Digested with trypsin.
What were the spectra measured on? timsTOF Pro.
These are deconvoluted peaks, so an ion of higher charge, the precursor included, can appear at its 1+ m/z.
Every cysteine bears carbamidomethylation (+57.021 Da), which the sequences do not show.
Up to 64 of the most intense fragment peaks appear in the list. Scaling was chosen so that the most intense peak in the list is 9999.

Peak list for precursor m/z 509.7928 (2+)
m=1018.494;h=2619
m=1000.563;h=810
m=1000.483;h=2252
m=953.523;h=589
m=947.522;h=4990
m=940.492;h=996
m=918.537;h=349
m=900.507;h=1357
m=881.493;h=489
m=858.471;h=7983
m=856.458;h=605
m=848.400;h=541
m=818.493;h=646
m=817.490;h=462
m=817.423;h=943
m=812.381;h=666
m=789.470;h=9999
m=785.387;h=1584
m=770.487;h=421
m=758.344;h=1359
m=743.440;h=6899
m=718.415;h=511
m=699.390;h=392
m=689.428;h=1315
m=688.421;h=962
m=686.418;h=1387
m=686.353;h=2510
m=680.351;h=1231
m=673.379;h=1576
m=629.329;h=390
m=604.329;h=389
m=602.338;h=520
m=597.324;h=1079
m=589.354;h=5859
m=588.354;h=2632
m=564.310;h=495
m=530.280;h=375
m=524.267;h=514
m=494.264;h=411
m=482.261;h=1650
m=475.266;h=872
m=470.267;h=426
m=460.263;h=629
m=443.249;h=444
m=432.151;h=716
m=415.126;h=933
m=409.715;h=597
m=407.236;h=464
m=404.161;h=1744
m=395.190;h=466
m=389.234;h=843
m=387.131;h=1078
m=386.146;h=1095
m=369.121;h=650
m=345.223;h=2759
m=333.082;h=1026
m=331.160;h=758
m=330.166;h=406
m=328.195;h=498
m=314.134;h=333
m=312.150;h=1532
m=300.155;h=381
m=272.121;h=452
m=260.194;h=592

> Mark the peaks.
mz,ion
260.194,y2 +LK
389.234,y3 +E
589.354,y5 +LS
688.421,y6 +V
789.470,y7 +T
331.160,b3 +TQT
900.507,y8-NH3
314.134,b3-NH3
330.166,internal LSE
443.249,internal LSEL

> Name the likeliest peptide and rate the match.
TQTVLSELK
Confidence: near certain, 98%
Could also be: -